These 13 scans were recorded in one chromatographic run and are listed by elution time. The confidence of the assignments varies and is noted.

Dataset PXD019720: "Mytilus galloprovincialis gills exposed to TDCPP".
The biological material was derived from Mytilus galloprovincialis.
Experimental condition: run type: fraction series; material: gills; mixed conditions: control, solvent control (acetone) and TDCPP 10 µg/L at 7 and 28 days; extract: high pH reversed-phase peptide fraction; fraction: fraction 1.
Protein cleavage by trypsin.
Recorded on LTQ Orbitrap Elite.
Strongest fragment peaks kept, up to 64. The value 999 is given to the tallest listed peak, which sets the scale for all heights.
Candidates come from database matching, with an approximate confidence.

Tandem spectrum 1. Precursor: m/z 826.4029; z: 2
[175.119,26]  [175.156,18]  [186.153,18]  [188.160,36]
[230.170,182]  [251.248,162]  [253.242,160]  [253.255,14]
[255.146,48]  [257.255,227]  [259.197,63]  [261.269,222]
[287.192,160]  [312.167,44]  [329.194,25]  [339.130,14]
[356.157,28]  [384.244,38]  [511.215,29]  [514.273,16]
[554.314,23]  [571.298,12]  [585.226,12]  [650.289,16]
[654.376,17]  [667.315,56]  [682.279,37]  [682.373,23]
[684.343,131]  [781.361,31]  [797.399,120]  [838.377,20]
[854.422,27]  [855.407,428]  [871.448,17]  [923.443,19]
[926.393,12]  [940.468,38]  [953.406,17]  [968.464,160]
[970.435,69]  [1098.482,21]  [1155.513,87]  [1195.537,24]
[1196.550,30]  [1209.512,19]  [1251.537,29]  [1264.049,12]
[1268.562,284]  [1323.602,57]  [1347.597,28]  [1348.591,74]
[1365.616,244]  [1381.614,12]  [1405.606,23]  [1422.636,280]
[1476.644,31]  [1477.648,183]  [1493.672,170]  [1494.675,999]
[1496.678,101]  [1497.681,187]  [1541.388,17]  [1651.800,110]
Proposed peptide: [TMT6plex]-GPP[Oxidation]GQDGNP[Oxidation]GGQGPR (high)
Matched intensity: 47%
Fragment ions:
* 175.119 = y1+
* 230.170 = intact tag
* 255.146 = y2-NH3+
* 259.197 = a1+
* 287.192 = b1+
* 312.167 = y3-NH3+
* 329.194 = y3+
* 356.157 = int(P[Oxidation]GGQ)
* 384.244 = b2+
* 511.215 = int(PP[Oxidation]GQD)
* 514.273 = y5+
* 554.314 = b4+
* 571.298 = y6+
* 585.226 = int(P[Oxidation]GQDGN)
* 654.376 = a5+
* 667.315 = y7-NH3+
* 682.373 = b5+
* 684.343 = y7+
* 781.361 = y8-NH3+
* 797.399 = b6+
* 838.377 = y9-NH3+
* 854.422 = b7+
* 855.407 = y9+
* 940.468 = a8+
* 953.406 = y10-NH3+
* 968.464 = b8+
* 970.435 = y10+
* 1155.513 = y12+
* 1251.537 = y13-NH3+
* 1268.562 = y13+
* 1323.602 = b12+
* 1347.597 = y14-H2O+
* 1348.591 = y14-NH3+
* 1365.616 = y14+
* 1651.800 = parent+

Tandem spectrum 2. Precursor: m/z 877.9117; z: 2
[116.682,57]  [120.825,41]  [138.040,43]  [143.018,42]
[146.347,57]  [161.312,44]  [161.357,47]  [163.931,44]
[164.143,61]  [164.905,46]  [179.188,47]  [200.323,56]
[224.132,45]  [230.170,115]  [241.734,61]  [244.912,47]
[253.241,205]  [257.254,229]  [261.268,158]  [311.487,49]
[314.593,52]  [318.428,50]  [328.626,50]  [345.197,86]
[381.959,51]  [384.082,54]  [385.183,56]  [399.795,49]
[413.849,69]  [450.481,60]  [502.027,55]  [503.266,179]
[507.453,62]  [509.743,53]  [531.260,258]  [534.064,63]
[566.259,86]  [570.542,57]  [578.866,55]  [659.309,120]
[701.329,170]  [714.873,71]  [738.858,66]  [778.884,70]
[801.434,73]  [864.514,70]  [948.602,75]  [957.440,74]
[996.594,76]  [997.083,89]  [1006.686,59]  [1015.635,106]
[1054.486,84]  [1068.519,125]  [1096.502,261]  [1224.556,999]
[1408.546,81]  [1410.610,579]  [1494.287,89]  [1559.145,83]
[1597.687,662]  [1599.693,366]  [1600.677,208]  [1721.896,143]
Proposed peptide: [TMT6plex]-DGEP[Oxidation]GPP[Oxidation]GQP[Oxidation]GSP[Oxidation]GGR (low)
Fragment ions:
* 230.170 = intact tag
* 345.197 = b1+
* 385.183 = y4-NH3+
* 503.266 = a3+
* 531.260 = b3+
* 566.259 = int(P[Oxidation]GPP[Oxidation]GQ)
* 659.309 = y7+
* 701.329 = b5+
* 957.440 = y10+
* 1054.486 = y11+
* 1068.519 = a9+
* 1096.502 = b9+
* 1224.556 = y13+
* 1410.610 = y15+

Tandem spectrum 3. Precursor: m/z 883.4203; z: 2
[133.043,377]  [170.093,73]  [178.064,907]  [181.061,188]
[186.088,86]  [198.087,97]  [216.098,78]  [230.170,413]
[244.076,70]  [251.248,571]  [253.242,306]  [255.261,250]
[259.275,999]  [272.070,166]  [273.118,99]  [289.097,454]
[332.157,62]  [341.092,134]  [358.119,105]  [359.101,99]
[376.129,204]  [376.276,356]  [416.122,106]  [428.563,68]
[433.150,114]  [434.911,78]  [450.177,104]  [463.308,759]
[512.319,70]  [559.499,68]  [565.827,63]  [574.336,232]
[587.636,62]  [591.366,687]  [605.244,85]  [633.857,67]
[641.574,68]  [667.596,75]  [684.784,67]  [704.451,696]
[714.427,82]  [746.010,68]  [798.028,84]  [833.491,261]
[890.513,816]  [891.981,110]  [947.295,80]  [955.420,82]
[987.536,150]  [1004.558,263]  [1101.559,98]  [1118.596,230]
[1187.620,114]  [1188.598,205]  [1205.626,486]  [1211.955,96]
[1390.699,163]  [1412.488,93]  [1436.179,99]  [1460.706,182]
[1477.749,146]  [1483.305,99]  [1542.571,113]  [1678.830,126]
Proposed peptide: C[Carbamidomethyl]QSGQSNNGELQSK[TMT6plex] (very high)
Matched intensity: 59%
Fragment ions:
* 133.043 = a1+
* 186.088 = int(GQ)
* 198.087 = int(QS-H2O)
* 216.098 = int(QS)
* 230.170 = intact tag
* 272.070 = b2-NH3+
* 273.118 = int(QSG)
* 289.097 = b2+
* 358.119 = b3-H2O+
* 359.101 = b3-NH3+
* 376.129 = b3+
* 376.276 = y1+
* 416.122 = b4-NH3+
* 433.150 = b4+
* 463.308 = y2+
* 574.336 = y3-NH3+
* 591.366 = y3+
* 704.451 = y4+
* 833.491 = y5+
* 890.513 = y6+
* 987.536 = y7-NH3+
* 1004.558 = y7+
* 1118.596 = y8+
* 1187.620 = y9-H2O+
* 1188.598 = y9-NH3+
* 1205.626 = y9+
* 1390.699 = y11+
* 1460.706 = y12-NH3+
* 1477.749 = y12+

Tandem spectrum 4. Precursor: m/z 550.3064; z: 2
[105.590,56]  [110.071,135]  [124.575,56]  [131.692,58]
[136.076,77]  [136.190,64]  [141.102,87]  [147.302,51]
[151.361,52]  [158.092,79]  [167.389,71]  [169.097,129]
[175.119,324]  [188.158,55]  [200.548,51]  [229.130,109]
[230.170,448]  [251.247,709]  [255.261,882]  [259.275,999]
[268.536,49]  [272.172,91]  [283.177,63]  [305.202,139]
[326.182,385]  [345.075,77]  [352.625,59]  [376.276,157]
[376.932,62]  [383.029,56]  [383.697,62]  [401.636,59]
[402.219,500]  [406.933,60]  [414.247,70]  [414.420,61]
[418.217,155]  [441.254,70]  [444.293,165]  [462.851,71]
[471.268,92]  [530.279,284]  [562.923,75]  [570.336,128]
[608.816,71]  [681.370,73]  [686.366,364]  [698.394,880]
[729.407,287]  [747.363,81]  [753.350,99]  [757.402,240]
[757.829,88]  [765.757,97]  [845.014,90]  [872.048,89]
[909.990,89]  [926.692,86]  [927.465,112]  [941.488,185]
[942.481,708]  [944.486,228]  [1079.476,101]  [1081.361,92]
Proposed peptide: [TMT6plex]-GN[Deamidated]QVGAPAR (very high)
Matched intensity: 37%
Fragment ions:
* 158.092 = y1-NH3+
* 175.119 = y1+
* 229.130 = y2-NH3+
* 230.170 = intact tag
* 326.182 = y3-NH3+
* 402.219 = b2+
* 414.247 = y4+
* 471.268 = y5+
* 530.279 = b3+
* 570.336 = y6+
* 681.370 = y7-NH3+
* 686.366 = b5+
* 698.394 = y7+
* 729.407 = a6+
* 757.402 = b6+

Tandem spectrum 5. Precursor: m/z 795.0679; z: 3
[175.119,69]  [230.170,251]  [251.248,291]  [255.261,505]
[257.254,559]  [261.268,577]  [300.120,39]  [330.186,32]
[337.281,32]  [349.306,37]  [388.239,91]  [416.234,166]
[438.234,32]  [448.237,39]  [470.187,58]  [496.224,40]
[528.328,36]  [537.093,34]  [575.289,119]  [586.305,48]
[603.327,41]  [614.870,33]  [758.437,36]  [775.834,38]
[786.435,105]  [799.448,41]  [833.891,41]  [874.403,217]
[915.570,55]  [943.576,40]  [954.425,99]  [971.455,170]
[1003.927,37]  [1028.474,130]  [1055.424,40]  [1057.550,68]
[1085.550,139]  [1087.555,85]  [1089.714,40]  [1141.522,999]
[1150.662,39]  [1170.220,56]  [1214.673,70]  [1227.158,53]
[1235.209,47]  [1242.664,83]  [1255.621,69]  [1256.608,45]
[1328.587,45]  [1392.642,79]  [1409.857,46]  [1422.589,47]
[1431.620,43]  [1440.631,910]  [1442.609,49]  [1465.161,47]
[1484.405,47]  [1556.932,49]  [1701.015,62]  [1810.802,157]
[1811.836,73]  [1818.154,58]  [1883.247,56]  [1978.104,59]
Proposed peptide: [TMT6plex]-GEP[Oxidation]GK[TMT6plex]P[Oxidation]GEP[Oxidation]GPP[Oxidation]GEAGNTGR (low)
Fragment ions:
* 175.119 = y1+
* 230.170 = intact tag
* 300.120 = int(EP[Oxidation]G)
* 388.239 = a2+
* 416.234 = b2+
* 470.187 = int(P[Oxidation]GEP[Oxidation]G)
* 575.289 = y6+
* 586.305 = b4+
* 874.403 = y9+
* 954.425 = y10-NH3+
* 971.455 = y10+
* 1028.474 = y11+
* 1141.522 = y12+
* 1214.673 = a8+
* 1242.664 = b8+
* 1440.631 = y15+

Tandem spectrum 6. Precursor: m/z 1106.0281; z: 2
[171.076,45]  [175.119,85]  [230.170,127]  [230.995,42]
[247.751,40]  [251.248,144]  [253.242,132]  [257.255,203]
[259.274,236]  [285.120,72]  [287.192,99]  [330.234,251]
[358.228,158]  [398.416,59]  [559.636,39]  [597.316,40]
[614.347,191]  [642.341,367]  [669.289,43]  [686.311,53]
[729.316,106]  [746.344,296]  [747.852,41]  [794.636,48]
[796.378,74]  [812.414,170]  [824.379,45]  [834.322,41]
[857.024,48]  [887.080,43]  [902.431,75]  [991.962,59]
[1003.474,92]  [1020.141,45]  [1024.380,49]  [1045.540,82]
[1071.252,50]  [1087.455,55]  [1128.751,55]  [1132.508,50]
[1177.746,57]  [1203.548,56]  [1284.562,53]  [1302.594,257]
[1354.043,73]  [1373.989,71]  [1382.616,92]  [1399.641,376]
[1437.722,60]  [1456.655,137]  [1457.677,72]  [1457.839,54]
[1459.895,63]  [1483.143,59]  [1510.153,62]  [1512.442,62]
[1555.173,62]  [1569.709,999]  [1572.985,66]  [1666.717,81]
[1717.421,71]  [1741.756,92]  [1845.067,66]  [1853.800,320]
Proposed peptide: [TMT6plex]-GAP[Oxidation]GNP[Oxidation]GPP[Oxidation]GETGVP[Oxidation]GNTGER (moderate)
Fragment ions:
* 171.076 = int(P[Oxidation]G)
* 175.119 = y1+
* 230.170 = intact tag
* 285.120 = int(P[Oxidation]GN)
* 287.192 = b1+
* 330.234 = a2+
* 358.228 = b2+
* 614.347 = a5+
* 642.341 = b5+
* 729.316 = y7-NH3+
* 746.344 = y7+
* 812.414 = b7+
* 902.431 = y9+
* 1003.474 = y10+
* 1132.508 = y11+
* 1284.562 = y13-H2O+
* 1302.594 = y13+
* 1382.616 = y14-NH3+
* 1399.641 = y14+
* 1456.655 = y15+
* 1569.709 = y16+
* 1666.717 = y17-NH3+
* 1853.800 = y19+

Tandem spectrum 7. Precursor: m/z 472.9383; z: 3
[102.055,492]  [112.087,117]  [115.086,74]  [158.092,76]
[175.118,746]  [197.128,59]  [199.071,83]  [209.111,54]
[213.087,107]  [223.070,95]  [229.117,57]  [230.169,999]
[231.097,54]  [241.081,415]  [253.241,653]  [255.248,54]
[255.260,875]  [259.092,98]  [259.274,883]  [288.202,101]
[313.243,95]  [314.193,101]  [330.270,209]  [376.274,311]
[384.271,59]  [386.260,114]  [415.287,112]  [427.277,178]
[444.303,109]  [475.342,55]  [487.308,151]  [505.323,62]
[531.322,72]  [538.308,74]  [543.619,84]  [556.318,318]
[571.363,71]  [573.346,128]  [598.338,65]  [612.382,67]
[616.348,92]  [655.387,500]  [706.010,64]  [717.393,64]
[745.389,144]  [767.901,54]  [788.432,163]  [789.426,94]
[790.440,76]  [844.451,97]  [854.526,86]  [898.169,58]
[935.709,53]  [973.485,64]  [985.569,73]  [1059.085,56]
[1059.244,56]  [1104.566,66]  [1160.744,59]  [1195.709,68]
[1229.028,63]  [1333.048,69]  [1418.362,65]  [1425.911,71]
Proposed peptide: EK[TMT6plex]EELDRIR (very high)
Matched intensity: 36%
Fragment ions:
* 102.055 = a1+
* 112.087 = imm. R-NH3
* 158.092 = y1-NH3+
* 175.118 = y1+
* 230.169 = intact tag
* 288.202 = y2+
* 427.277 = y3-NH3+
* 444.303 = y3+
* 487.308 = b2+
* 598.338 = b3-H2O+
* 616.348 = b3+
* 655.387 = y5-NH3+
* 717.393 = a4+
* 745.389 = b4+

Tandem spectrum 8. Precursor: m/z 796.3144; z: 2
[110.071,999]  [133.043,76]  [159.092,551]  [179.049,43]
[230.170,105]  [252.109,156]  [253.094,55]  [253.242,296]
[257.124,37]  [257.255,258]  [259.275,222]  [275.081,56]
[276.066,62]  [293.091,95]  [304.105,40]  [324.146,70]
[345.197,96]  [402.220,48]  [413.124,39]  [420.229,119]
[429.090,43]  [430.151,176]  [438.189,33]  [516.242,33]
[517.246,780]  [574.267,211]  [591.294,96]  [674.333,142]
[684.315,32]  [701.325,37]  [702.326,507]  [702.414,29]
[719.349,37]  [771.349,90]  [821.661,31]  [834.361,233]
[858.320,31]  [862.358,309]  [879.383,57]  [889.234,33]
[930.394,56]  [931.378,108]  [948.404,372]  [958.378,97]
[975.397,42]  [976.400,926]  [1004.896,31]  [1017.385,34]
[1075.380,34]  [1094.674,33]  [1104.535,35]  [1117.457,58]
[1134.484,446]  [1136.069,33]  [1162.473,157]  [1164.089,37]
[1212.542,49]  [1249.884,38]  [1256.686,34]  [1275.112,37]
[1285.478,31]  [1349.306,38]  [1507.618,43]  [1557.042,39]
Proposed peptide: [TMT6plex]-DGN[Deamidated]GQC[Carbamidomethyl]NWHNC[Carbamidomethyl] (very high)
Matched intensity: 74%
Fragment ions:
* 110.071 = imm. H
* 133.043 = imm. C(cam)
* 159.092 = imm. W
* 179.049 = y1+
* 230.170 = intact tag
* 252.109 = int(HN)
* 275.081 = y2-H2O+
* 276.066 = y2-NH3+
* 293.091 = y2+
* 324.146 = int(WH)
* 345.197 = b1+
* 402.220 = b2+
* 413.124 = y3-NH3+
* 430.151 = y3+
* 438.189 = int(NWH)
* 517.246 = b3+
* 574.267 = b4+
* 674.333 = a5+
* 684.315 = b5-H2O+
* 702.326 = b5+
* 834.361 = a6+
* 862.358 = b6+
* 948.404 = a7+
* 976.400 = b7+
* 1075.380 = y8+
* 1134.484 = a8+
* 1162.473 = b8+

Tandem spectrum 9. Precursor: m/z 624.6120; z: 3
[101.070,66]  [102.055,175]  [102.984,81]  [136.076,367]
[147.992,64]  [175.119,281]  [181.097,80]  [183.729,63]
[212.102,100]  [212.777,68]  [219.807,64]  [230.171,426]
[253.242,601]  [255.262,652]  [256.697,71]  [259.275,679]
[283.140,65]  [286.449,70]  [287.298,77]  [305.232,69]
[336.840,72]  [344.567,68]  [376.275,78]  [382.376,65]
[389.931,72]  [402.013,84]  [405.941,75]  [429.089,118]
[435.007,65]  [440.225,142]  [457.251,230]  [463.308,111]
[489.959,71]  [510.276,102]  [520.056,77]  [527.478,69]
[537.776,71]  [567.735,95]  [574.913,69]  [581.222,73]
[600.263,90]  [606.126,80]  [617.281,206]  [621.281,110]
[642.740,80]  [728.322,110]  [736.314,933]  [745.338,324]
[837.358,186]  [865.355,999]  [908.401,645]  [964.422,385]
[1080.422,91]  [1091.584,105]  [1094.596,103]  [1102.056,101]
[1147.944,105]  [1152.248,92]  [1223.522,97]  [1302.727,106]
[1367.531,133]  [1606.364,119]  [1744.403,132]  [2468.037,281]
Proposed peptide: [TMT6plex]-SGSC[Carbamidomethyl]DEVYQC[Carbamidomethyl]PNAR (very high)
Matched intensity: 49%
Cleavage: one end was not made by the enzyme
Fragment ions:
* 101.070 = imm. Q
* 102.055 = imm. E
* 136.076 = imm. Y
* 175.119 = y1+
* 212.102 = int(PN)
* 230.171 = intact tag
* 283.140 = int(PNA)
* 440.225 = y4-NH3+
* 457.251 = y4+
* 617.281 = y5+
* 621.281 = b4+
* 736.314 = b5+
* 745.338 = y6+
* 837.358 = a6+
* 865.355 = b6+
* 908.401 = y7+
* 964.422 = b7+

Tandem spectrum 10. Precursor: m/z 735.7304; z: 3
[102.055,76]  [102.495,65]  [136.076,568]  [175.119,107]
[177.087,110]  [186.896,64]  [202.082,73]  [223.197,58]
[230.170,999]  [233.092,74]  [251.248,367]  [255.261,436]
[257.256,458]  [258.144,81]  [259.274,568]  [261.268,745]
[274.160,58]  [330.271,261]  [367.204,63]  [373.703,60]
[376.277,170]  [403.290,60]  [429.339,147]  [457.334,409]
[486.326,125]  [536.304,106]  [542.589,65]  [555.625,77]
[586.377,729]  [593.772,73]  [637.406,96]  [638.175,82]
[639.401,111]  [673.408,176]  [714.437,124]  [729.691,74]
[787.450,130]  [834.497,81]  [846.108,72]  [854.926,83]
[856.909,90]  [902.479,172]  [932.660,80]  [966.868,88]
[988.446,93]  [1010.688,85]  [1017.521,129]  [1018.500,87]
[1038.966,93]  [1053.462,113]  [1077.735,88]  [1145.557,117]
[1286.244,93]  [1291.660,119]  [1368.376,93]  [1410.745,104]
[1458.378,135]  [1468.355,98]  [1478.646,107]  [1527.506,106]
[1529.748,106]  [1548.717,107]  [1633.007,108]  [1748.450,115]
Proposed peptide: K[TMT6plex]VESNDNEQK[TMT6plex]VEAVSA (moderate)
Fragment ions:
* 102.055 = imm. E
* 177.087 = y2+
* 230.170 = intact tag
* 258.144 = y3-H2O+
* 330.271 = a1+
* 429.339 = a2+
* 457.334 = b2+
* 586.377 = b3+
* 673.408 = b4+
* 714.437 = int(EQK[TMT6plex]V)
* 787.450 = b5+
* 902.479 = b6+
* 1145.557 = b8+

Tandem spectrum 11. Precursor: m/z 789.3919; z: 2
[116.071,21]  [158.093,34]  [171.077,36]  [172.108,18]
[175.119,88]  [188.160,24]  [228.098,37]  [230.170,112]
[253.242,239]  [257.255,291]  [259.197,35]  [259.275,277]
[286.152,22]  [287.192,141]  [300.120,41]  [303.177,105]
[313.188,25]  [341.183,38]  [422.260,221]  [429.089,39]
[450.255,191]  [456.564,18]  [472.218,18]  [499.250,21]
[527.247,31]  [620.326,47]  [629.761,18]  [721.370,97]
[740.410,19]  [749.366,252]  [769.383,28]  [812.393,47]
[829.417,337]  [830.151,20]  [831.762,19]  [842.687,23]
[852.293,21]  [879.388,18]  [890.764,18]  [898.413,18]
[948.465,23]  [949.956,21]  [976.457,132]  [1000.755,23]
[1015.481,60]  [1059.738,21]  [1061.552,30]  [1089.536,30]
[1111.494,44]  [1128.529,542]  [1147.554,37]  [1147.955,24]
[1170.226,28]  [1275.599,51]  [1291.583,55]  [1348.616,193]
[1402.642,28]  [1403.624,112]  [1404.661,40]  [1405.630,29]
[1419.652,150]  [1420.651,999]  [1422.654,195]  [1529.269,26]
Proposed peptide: [TMT6plex]-GYP[Oxidation]GEP[Oxidation]GGLGEAGR (moderate)
Fragment ions:
* 158.093 = y1-NH3+
* 171.077 = int(P[Oxidation]G)
* 175.119 = y1+
* 228.098 = int(P[Oxidation]GG)
* 230.170 = intact tag
* 259.197 = a1+
* 286.152 = y3-NH3+
* 287.192 = b1+
* 300.120 = int(P[Oxidation]GE)
* 303.177 = y3+
* 341.183 = int(P[Oxidation]GGL)
* 422.260 = a2+
* 450.255 = b2+
* 472.218 = y5-NH3+
* 527.247 = int(P[Oxidation]GGLGE)
* 620.326 = b4+
* 721.370 = a5+
* 749.366 = b5+
* 812.393 = y9-NH3+
* 829.417 = y9+
* 948.465 = a8+
* 976.457 = b8+
* 1015.481 = y11+
* 1061.552 = a9+
* 1089.536 = b9+
* 1111.494 = y12-NH3+
* 1128.529 = y12+
* 1275.599 = b11+
* 1291.583 = y13+

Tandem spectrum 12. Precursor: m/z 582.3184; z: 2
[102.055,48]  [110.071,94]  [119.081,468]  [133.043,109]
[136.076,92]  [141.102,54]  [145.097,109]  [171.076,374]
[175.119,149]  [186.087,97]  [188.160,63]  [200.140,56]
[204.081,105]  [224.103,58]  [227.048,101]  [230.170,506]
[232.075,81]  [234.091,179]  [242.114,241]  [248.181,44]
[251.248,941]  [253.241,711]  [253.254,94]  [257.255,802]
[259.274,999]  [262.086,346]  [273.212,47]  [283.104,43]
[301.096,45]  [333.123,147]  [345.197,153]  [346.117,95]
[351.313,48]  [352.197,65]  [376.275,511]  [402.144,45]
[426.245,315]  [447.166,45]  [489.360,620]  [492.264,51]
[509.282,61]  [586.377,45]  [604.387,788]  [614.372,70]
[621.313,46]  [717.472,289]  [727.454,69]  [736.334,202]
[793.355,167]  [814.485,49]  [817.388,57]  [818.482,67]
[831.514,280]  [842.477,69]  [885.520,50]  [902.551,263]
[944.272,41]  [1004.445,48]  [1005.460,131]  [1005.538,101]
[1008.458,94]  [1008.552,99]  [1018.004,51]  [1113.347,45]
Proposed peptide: TC[Carbamidomethyl]ANIDLK[TMT6plex] (very high)
Matched intensity: 35%
Fragment ions:
* 133.043 = imm. C(cam)
* 230.170 = intact tag
* 234.091 = a2+
* 262.086 = b2+
* 333.123 = b3+
* 346.117 = int(C[Carbamidomethyl]AN)
* 376.275 = y1+
* 447.166 = b4+
* 489.360 = y2+
* 586.377 = y3-H2O+
* 604.387 = y3+
* 717.472 = y4+
* 814.485 = y5-NH3+
* 831.514 = y5+
* 885.520 = y6-NH3+
* 902.551 = y6+

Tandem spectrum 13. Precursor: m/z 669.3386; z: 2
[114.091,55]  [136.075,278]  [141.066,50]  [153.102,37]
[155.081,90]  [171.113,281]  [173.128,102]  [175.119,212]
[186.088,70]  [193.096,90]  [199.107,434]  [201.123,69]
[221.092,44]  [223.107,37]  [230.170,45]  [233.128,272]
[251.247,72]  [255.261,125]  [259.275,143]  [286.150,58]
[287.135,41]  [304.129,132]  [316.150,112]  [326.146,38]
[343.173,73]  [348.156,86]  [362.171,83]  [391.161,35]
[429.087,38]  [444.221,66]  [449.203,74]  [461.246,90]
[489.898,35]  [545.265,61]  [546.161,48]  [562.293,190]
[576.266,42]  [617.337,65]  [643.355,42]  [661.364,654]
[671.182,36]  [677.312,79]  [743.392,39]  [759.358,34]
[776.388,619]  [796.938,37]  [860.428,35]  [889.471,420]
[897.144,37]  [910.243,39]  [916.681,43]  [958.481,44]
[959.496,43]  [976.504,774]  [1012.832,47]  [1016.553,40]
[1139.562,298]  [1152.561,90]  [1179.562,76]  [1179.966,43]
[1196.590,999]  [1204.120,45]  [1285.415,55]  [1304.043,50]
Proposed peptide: DFVVTAADTATAR (very low)
Fragment ions:
* 175.119 = y1+
* 362.171 = b3+
* 562.293 = b5+
* 759.358 = y8-NH3+
* 776.388 = y8+
* 976.504 = y10+